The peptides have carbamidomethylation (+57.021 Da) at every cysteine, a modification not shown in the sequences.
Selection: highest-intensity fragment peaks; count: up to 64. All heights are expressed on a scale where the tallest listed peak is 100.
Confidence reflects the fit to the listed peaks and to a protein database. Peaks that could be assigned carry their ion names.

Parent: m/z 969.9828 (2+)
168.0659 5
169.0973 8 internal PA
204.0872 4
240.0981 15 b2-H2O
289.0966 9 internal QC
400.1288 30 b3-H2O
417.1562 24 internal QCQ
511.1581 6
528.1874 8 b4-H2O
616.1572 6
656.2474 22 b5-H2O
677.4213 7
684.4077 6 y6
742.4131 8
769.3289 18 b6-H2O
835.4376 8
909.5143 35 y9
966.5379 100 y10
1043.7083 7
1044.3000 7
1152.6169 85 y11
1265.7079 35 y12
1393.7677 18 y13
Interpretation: EQCQQLWGPGARPALDL (90%)
Modified residues: only the fixed ones
Calculated monoisotopic mass: 1937.9418 Da
Precursor error: +4.8 ppm
Explained intensity: 88%
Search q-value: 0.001
Protein's organism: Mus musculus
Neutral mass: 1937.951 Da
Residues the ladder does not order: E1-Q4, P9-A11, R12-L17

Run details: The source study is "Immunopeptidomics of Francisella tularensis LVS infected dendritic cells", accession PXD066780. The study identifies MHC class II peptides from Francisella tularensis presented by mouse bone marrow-derived dendritic cells infected with the LVS strain or its dsbA deletion mutant, with lipopolysaccharide-stimulated uninfected cells as controls. It also compares the proteomes of in vitro cultured LVS and LVS dsbA mutant bacteria by label-free quantitation. Keep in mind that nobody digested this sample with a protease before measuring it. What were the spectra measured on? Q Exactive.